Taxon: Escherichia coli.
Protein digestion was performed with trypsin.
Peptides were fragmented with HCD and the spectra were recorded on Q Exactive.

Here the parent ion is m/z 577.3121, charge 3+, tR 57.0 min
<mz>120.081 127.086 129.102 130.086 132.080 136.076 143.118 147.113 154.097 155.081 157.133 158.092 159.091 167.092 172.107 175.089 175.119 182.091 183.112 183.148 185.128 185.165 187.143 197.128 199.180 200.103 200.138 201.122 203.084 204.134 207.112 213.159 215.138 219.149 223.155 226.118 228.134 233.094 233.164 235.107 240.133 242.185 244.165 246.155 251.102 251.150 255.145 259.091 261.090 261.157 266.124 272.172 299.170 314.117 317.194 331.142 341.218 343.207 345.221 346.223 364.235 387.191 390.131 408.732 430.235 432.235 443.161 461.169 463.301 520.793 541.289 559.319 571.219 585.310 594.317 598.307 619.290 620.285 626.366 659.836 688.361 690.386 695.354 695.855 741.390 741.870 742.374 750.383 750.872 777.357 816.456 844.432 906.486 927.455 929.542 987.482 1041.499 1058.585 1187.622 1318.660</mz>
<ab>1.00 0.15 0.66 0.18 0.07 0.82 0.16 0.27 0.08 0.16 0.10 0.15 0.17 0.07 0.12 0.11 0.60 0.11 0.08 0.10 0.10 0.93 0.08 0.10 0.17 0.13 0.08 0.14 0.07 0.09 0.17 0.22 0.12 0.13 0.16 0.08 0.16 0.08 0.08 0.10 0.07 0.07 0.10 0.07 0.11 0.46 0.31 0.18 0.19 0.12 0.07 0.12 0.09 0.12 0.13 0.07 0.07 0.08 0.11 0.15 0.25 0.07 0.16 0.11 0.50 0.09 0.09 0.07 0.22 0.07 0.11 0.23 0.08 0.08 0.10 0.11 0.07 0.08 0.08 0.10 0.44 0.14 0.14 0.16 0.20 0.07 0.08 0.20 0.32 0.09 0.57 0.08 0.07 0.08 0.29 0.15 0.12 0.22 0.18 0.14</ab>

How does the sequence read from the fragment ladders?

The precursor is at m/z 577.3121, its charge is 3+, and its neutral mass is 1728.914 Da.

In the y series, reading runs from the C-terminus and begins at water plus a proton (19.018):
y1 175.119: +156.101 = R
y2 246.155: +71.036 = A
y3 317.194: +71.039 = A
y5 559.319: +242.125 = a gap consistent with E + L/I, or K + N
y6 688.361: +129.042 = E
y7 816.456: +128.095 = K
y8 929.542: +113.086 = L/I
y9 1058.585: +129.043 = E
y10 1187.622: +129.037 = E
y11 1318.660: +131.038 = M
Last y ion to whole peptide (MH+): 411.26 = an open gap

b-ion series, N-terminus onward, starting at 1.007 (a proton):
b2 213.159: +212.152 = a gap consistent with L/I + V
b3 341.218: +128.059 = Q

The complement of y 1318.660 lies 71.05 from b 341.218: A

Sequence with mass gaps: <gap 212.152>QAMEELKE<gap 242.125>AAR. Any L could be I.

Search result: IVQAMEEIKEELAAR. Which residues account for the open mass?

212.152 Da is IV, whose residues add up to 212.152.
242.125 Da is EL, whose residues add up to 242.127.
Whole peptide: calculated 1728.908 Da, measured 1728.914.

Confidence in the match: 99%
Matched peaks: 185.165 = a2 | 175.119 = y1 | 816.456 = y7 | 688.361 = y6 | 750.872 = y13-NH3²⁺ | 929.542 = y8 | 559.319 = y5 | 213.159 = b2 | 1058.585 = y9 | 750.383 = y13-H2O²⁺ | 1187.622 = y10 | 695.855 = y12²⁺ M+1 | 390.131 = internal MEE | 158.092 = y1-NH3 | 695.354 = y12²⁺ | 1318.660 = y11 | 317.194 = y3 | 408.732 = y7²⁺ | 594.317 = y10²⁺ | 659.836 = y11²⁺ | 299.170 = internal VQA | 585.310 = y10-H2O²⁺ | 341.218 = b3 | 246.155 = y2 | 461.169 = internal AMEE | 331.142 = internal QAM | 520.793 = y9-H2O²⁺
Probable second peptide in the scan: HLIVYDEGNLFSAPR/3 at m/z 577.63, with 251.150 = b2 | 272.172 = y2 | 343.207 = y3 | 364.235 = b3 | 463.301 = b4 | 626.366 = b5 | 741.390 = b6 | 927.455 = b8 | 1041.499 = b9